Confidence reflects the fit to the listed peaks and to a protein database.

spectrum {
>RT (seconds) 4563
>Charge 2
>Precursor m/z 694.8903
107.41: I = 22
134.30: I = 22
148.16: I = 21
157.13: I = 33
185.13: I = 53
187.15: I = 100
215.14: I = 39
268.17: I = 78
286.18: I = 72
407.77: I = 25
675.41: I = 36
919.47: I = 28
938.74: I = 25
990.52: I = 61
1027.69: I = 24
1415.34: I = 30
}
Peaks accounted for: 157.13 [a2], 185.13 [b2], 187.15 [internal TL-28], 215.14 [internal TL], 268.17 [b3-18], 286.18 [b3], 675.41 [y7], 919.47 [y9], 990.52 [y10]
Proposed peptide: LATLADEVSASLAK
Assignment confidence: 90%
Modified residues: none | Precursor error: +7.3 ppm | Cleavages seen: 5 of 13 | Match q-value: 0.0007 | From protein: Microtubule-associated protein tau (MAPT, P10636) | Protein positions: 742-755 | Residues whose order the peaks leave open: L1-A2, D6-E7, V8-K14

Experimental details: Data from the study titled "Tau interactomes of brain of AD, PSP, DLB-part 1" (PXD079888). The specimen is from Homo sapiens. T18 anti-misfolded tau immunoprecipitation from PBS- or sarkosyl-soluble brain fractions, on-bead trypsin digestion; nanoLC C18 120 min gradient, Q Exactive DDA Top15 HCD, label-free quantification. Sample details: material: postmortem brain; clinical group: progressive supranuclear palsy; treatment: pull-down with T18 anti-misfolded tau antibody. The protein sample was treated with trypsin for digestion. Instrument and fragmentation method: Q Exactive, HCD.